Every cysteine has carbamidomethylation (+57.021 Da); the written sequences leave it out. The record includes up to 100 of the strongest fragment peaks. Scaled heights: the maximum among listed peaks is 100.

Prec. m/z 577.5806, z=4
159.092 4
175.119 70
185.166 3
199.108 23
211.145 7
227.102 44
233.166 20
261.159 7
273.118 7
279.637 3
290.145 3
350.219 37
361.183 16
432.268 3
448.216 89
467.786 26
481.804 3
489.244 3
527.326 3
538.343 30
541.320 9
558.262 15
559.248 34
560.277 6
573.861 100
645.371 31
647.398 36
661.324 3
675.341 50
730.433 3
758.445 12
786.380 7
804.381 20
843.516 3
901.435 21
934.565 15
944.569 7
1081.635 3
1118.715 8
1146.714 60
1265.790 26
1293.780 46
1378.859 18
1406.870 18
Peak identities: 175.12 = y1 +R, 290.15 = y2 +D, 361.18 = y3 +A, 448.22 = y4 +S, 675.34 = y6 +VQ, 804.38 = y7 +E, 901.44 = y8 +P, 350.22 = b3 +VLH, 481.80 = b8^2, 538.34 = b9^2 +L, 1146.71 = b10 +A, 573.86 = b10^2, 1293.78 = b11 +F, 647.40 = b11^2, 1406.87 = b12 +L, 273.12 = y2-NH3, 558.26 = y5-H2O, 559.25 = y5-NH3, 279.64 = y5-H2O^2, 786.38 = y7-H2O, 185.17 = a2, 1118.72 = a10, 1265.79 = a11, 199.11 = int(PE-CO), 211.15 = int(LP), 227.10 = int(PE), 233.17 = int(FL-CO), 261.16 = int(FL)
Likeliest peptide: VLHLVRPFLAFLPEVQSADR
Confidence in the match: 0.99
Modified residues: none | Calculated monoisotopic mass: 2306.2899 Da | Precursor mass error: +1.5 ppm | Explained intensity: 84% | Cleavages seen: 12 of 19 | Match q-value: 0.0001 | Precursor neutral mass: 2306.293 Da | Order not shown by the fragments: V1-H3, L4-F8, V15-Q16

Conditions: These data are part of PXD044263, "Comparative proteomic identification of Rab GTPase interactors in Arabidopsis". Taxon: Arabidopsis thaliana. Conditions of this sample: strain: Col-0; material: roots; treatment: naphthyl acetic acid; dose: 5 µM; time: 3 days after treatment (17 days growth); medium: 0.3x Murashige and Skoog, 1% sucrose, liquid; extract: anti-GFP co-immunoprecipitation of crosslinked microsomes. Protease for the digest: trypsin. Measurements were performed with Q Exactive as the instrument.